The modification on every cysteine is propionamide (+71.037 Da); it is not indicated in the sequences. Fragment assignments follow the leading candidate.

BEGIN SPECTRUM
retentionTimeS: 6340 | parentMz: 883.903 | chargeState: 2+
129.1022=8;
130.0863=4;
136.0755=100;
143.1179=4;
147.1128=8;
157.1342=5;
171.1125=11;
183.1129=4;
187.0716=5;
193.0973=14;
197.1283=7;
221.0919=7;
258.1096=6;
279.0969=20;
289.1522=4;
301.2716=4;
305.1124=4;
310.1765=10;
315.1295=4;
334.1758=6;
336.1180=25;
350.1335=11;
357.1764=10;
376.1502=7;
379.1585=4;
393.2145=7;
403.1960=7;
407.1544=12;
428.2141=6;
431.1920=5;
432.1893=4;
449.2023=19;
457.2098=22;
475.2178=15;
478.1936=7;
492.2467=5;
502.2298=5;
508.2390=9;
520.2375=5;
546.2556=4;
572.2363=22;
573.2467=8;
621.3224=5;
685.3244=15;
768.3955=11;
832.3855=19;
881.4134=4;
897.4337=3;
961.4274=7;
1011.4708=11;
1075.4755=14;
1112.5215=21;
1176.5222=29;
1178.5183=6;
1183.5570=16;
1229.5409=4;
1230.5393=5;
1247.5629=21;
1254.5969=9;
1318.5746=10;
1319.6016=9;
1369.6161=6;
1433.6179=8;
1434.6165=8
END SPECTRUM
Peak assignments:
- y1 +K, 147.1128
- y2 +Y, 310.1765
- y3 +M(ox), 457.2098
- y4 +D, 572.2363
- y5 +L, 685.3244
- y6 +F, 832.3855
- y7 +E, 961.4274
- y8 +N, 1075.4755
- y9 +T, 1176.5222
- y10 +A, 1247.5629
- y12 +DA, 1433.6179
- b2 +LG, 171.1125
- b3 +Y, 334.1758
- b4 +D, 449.2023
- b5 +A, 520.2375
- y1-H2O, 129.1022
- y1-NH3, 130.0863
- y3-CH4SO, 393.2145
- y4-CH4SO, 508.2390
- y5-CH4SO, 621.3224
- y6-CH4SO, 768.3955
- y7-CH4SO, 897.4337
- y8-CH4SO, 1011.4708
- y9-CH4SO, 1112.5215
- y10-CH4SO, 1183.5570
- y10-H2O, 1229.5409
- y10-NH3, 1230.5393
- y11-CH4SO, 1254.5969
- y12-CH4SO, 1369.6161
- b4-H2O, 431.1920
- b5-H2O, 502.2298
- b11-NH3, 1178.5183
- a2, 143.1179
- a5, 492.2467
- internal DA, 187.0716
- internal GY-CO, 193.0973
- internal GY, 221.0919
- internal DAA, 258.1096
- internal YD, 279.0969
- internal GYD, 336.1180
- internal YDA, 350.1335
- internal LDM(ox), 376.1502
- internal GYDA, 407.1544
- imm Y, 136.0755
- y12 13C, 1434.6165
Suggested sequence: LGYDAATNEFLDM(ox)YK (confidence 50%) / IGYDAATNEFLDM(ox)YK (confidence 50%)
Leucine and isoleucine cannot be told apart here.

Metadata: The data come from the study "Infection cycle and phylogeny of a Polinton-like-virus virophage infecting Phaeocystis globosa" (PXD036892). Digested with trypsin. Fragmentation was carried out by HCD.